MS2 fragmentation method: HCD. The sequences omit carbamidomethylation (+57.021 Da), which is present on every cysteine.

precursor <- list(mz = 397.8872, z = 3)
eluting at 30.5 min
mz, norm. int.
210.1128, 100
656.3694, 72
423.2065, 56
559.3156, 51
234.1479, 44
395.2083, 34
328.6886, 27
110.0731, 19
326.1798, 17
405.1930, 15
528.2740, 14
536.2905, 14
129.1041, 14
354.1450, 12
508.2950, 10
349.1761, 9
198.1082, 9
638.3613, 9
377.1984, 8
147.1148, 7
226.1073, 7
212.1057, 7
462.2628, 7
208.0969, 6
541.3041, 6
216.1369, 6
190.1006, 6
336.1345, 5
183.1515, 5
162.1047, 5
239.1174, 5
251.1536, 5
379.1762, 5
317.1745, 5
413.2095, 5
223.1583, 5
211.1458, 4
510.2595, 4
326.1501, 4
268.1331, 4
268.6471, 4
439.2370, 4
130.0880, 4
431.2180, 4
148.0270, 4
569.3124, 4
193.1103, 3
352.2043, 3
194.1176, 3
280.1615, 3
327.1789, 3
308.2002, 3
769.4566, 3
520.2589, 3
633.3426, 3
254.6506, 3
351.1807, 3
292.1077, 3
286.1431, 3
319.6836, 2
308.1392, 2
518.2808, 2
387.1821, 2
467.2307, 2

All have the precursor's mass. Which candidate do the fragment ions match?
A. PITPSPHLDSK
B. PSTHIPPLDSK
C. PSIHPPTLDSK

Answer: B
Tally of matched b and y ions: 5 for A, 16 for B and 4 for C.

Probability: 0.99
Interpreted peaks:
m/z 110.07: immonium H
m/z 129.10: y1-H2O
m/z 130.09: y1-NH3
m/z 147.11: y1
m/z 183.15: int IP-CO
m/z 211.15: int IP
m/z 212.11: b4++
m/z 216.14: y2-H2O
m/z 223.16: int HI-CO
m/z 234.15: y2
m/z 239.12: int TH
m/z 251.15: int HI
m/z 268.13: b3-H2O
m/z 268.65: b5++
m/z 280.16: y5++
m/z 286.14: b3
m/z 308.14: int STH-H2O
m/z 308.20: int IPP
m/z 317.17: b6++
m/z 319.68: y6-H2O++
m/z 326.15: int STH
m/z 328.69: y6++
m/z 349.18: y3
m/z 352.20: int THI
m/z 395.21: a4
m/z 405.19: b4-H2O
m/z 413.21: int PLDS
m/z 423.21: b4
m/z 439.24: int STHI
m/z 462.26: y4
m/z 508.30: a5
m/z 510.26: int PPLDS
m/z 518.28: b5-H2O
m/z 536.29: b5
m/z 541.30: y5-H2O
m/z 559.32: y5
m/z 633.34: b6
m/z 638.36: y6-H2O
m/z 656.37: y6
m/z 769.46: y7